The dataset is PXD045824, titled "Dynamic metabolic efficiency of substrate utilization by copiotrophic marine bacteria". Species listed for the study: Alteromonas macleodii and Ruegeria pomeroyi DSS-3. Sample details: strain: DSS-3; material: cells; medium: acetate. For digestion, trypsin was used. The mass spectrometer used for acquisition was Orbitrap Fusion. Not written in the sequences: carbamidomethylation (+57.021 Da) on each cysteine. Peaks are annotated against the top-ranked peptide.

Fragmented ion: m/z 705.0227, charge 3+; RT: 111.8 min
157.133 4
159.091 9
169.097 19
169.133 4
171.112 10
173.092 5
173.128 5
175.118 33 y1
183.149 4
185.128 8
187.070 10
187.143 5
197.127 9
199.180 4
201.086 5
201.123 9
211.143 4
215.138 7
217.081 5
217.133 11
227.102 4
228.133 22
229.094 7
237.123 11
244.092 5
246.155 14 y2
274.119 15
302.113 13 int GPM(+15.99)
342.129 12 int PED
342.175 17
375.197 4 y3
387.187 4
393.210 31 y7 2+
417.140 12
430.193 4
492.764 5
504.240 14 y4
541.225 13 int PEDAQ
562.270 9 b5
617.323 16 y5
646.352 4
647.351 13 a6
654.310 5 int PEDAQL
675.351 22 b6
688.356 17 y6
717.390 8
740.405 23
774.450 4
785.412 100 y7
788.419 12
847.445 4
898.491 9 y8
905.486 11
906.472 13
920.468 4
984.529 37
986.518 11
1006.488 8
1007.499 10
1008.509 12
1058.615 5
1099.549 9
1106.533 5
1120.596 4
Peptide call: LFGPM(+15.99)IPEDAQLPAIEEAR
Confidence: confident
Modifications: oxidation on M5
Monoisotopic mass: 2112.0561 Da
Bonds covered: 10 of 18
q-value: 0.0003
From protein: C4-dicarboxylate transport transcriptional regulatory protein DctD (dctD-1, Q5LS76)
Position in protein: 215-233
Taxon: Ruegeria pomeroyi
Stretches of unproven order: L1-M5, P7-Q11
Likely interfering peptide: INNLLTATGLDPFPDRPAGK [z=3] - 228.13: b2; 342.18: b3; 740.41: y7; 984.53: y9; 1099.55: y10